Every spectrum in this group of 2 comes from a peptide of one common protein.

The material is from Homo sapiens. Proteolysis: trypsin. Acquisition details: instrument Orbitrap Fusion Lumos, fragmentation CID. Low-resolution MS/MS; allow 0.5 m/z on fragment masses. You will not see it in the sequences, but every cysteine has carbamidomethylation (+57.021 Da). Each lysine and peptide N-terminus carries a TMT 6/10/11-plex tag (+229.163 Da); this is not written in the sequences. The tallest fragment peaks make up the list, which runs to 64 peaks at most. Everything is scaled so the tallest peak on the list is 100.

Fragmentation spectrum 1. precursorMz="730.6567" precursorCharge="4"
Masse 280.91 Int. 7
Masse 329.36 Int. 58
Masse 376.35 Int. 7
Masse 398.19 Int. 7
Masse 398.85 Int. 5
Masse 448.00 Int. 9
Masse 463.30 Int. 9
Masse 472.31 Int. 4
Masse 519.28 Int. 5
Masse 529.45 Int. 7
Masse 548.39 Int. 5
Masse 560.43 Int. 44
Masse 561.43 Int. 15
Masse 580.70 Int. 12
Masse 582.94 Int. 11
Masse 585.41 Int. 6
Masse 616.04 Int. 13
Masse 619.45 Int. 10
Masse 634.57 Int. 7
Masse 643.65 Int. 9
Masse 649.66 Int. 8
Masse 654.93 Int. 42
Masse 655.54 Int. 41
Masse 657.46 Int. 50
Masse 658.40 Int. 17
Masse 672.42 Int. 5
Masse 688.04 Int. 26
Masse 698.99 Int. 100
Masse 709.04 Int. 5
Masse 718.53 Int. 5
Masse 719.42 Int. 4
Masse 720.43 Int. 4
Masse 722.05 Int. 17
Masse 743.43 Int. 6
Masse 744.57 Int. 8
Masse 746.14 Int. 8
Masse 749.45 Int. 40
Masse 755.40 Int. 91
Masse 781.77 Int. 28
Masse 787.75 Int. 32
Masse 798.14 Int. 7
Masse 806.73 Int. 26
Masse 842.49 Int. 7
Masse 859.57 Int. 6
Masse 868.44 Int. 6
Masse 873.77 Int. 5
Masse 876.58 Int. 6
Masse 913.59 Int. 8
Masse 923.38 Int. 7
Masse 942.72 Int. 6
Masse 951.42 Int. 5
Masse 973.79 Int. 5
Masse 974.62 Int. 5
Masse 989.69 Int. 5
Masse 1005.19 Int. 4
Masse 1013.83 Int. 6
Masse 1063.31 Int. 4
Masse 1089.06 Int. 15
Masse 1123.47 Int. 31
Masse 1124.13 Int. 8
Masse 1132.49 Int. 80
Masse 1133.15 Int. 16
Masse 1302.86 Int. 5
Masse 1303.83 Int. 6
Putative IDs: {"SLVHEVGKPPQDVTDDSPPSK": 0.99}
Fragment matches: 376.35 is y1 | 463.30 is y2 | 560.43 is y3 | 280.91 is y3^2+ | 657.46 is y4 | 329.36 is y4^2+ | 744.57 is y5 | 859.57 is y6 | 806.73 is y13^2+ | 1013.83 is y15^2+ | 1063.31 is y16^2+ | 529.45 is b3 | 448.00 is b6^2+ | 951.42 is b7 | 654.93 is b8^2+ | 873.77 is b12^2+ | 582.94 is b12^3+ | 616.04 is b13^3+ | 973.79 is b14^2+ | 688.04 is b15^3+ | 1089.06 is b16^2+ | 1132.49 is b17^2+ | 755.40 is b17^3+ | 787.75 is b18^3+ | 842.49 is y6-17 | 876.58 is b6-18 | 561.43 is y3 M+1 | 658.40 is y4 M+1

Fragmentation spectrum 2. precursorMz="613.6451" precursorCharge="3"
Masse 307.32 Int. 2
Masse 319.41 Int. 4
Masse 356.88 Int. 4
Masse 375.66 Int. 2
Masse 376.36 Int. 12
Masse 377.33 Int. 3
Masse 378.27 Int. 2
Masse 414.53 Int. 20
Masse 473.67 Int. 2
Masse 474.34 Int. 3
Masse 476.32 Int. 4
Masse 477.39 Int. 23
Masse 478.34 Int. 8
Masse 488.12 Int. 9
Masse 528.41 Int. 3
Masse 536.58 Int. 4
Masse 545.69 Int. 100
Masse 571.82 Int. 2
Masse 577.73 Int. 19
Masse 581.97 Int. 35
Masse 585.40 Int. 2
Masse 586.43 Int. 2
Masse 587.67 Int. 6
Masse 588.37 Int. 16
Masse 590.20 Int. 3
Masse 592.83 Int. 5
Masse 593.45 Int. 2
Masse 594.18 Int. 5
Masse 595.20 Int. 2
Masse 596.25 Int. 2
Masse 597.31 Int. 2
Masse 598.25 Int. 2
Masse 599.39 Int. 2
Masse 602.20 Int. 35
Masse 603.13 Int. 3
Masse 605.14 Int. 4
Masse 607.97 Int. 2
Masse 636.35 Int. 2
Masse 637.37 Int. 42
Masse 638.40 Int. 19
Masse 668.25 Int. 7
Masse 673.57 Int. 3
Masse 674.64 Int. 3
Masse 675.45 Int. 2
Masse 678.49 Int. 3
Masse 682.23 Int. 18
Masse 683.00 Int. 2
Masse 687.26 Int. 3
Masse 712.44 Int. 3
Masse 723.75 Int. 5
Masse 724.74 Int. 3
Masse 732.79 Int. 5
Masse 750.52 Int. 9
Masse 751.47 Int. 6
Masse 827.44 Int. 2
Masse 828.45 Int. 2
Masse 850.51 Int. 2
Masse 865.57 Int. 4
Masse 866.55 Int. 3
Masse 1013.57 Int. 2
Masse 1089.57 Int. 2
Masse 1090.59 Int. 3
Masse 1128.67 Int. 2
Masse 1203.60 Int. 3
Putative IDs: {"MDHVDFDICTK": 0.99}
Fragment matches: 376.36 is y1 | 477.39 is y2 | 637.37 is y3 | 750.52 is y4 | 865.57 is y5 | 476.32 is b2 | 307.32 is b3^2+ | 712.44 is b4 | 356.88 is b4^2+ | 827.44 is b5 | 414.53 is b5^2+ | 488.12 is b6^2+ | 1089.57 is b7 | 545.69 is b7^2+ | 602.20 is b8^2+ | 585.40 is a3 | 682.23 is b9^2+ or y9^2+ | 377.33 is y1 M+1 | 478.34 is y2 M+1 | 638.40 is y3 M+1

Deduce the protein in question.
Msx2-interacting protein (SPEN, Q96T58).